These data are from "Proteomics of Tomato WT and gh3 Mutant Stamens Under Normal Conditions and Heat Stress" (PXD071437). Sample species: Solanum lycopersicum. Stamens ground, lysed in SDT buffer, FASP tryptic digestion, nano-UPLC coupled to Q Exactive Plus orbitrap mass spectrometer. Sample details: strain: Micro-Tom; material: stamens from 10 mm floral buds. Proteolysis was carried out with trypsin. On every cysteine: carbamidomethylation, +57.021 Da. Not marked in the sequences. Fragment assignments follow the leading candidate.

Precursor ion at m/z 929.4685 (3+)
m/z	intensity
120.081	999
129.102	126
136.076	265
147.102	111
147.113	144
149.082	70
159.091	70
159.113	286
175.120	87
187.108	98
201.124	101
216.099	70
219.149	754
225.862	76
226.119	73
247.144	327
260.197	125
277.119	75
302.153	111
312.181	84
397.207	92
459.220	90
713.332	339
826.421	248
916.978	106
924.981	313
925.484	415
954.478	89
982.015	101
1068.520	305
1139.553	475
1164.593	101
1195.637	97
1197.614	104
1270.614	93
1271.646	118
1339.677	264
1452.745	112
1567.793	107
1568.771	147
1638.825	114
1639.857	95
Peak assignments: 175.120 y1, 312.181 y2, 713.332 y6, 826.421 y7, 954.478 y8, 1068.520 y9, 1139.553 y10, 1339.677 y12, 1452.745 y13, 1567.793 y14, 1638.825 y15, 924.981 y17^2, 982.015 y18^2, 1270.614 y23^2, 247.144 b2, 219.149 a2, 201.124 int. LS, 216.099 int. SQ, 277.119 int. FE, 302.153 int. MGL, 397.207 int. PLAD, 120.081 immonium F, 925.484 y17^2+i
Rank 1: FVMGLFENPLADLSLANQLGSQEHR
Assignment confidence: almost certain
Other contenders: none
Elemental formula: C123H192N34O38S | Cleavages seen: 14 of 24 | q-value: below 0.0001 | Observed mass: 2785.384 Da